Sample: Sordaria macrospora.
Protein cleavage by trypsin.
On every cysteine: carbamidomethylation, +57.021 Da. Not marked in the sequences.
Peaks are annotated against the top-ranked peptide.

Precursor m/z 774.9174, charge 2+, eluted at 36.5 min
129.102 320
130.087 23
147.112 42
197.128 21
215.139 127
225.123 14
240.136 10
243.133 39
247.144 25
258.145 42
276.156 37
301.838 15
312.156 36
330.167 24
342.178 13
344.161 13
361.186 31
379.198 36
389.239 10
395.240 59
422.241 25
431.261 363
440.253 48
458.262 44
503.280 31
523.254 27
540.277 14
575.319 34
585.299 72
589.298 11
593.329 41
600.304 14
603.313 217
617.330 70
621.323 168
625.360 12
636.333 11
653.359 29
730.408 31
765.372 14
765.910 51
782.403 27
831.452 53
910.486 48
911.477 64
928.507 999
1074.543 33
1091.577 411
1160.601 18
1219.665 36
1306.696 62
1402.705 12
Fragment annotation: y(1)-H2O 129.10, y(1)-NH3 130.09, y(1) 147.11, a(2) 215.14, b(2)-H2O 225.12, b(2) 243.13, y(2)-H2O 258.15, y(2) 276.16, b(3)-H2O 312.16, b(3) 330.17, internal LNN 342.18, internal SKY-H2O 361.19, internal SKY 379.20, y(3) 389.24, b(4)-H2O 440.25, b(4) 458.26, y(4) 503.28, internal PTLNN 540.28, a(5) 593.33, y(5)-NH3 600.30, b(5)-H2O 603.31, y(5) 617.33, b(5) 621.32, internal PTLNNL 653.36, y(6) 730.41, p-H2O^2+ 765.91, y(7) 831.45, y(8)-H2O 910.49, y(8)-NH3 911.48, y(8) 928.51, y(9)-NH3 1074.54, y(9) 1091.58, b(10) 1160.60, y(10) 1219.67, y(11) 1306.70, b(12) 1402.71
Top candidate: ELSKYPTLNNLEK
Est. probability: 99%
Formula: C69H113N17O23
Bond coverage: 11 of 12
Protein match: Protein YOP1 (SMACR_06633, A0A8S8ZLR5)
Protein positions: 18-30
Species: Sordaria macrospora
Precursor neutral mass: 1547.820 Da
Order not fixed by the main ion series: E1-L2